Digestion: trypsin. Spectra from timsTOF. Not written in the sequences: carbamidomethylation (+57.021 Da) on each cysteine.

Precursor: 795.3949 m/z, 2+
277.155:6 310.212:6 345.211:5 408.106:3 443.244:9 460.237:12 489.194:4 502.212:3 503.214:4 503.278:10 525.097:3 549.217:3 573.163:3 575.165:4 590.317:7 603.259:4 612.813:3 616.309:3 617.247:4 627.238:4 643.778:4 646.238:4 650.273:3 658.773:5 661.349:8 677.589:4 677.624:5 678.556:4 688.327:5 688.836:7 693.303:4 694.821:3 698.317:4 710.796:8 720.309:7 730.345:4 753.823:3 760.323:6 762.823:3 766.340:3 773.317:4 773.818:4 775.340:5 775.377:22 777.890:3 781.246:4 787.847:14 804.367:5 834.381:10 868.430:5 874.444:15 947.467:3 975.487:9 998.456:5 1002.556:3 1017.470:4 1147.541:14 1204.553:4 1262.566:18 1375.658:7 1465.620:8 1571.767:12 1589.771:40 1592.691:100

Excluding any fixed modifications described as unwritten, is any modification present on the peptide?
No reportable modification.

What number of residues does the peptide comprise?
A total of 15 residues.

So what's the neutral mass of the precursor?
Mass (neutral) 1588.775 Da, computed as (m/z − 1.00728) × 2.

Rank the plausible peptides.
LTLDGDTVDSITPDK [0.99]

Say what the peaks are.
310.21  b3-H2O
443.24  b4
460.24  y4
688.33  y13++
730.35  y14-NH3++
775.38  y7
874.44  y8
975.49  y9
1017.47  b10
1147.54  y11
1262.57  y12
1375.66  y13
1589.77  p

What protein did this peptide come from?
Phospholipase DDHD1 (DDHD1, O46606), residues 464 to 478.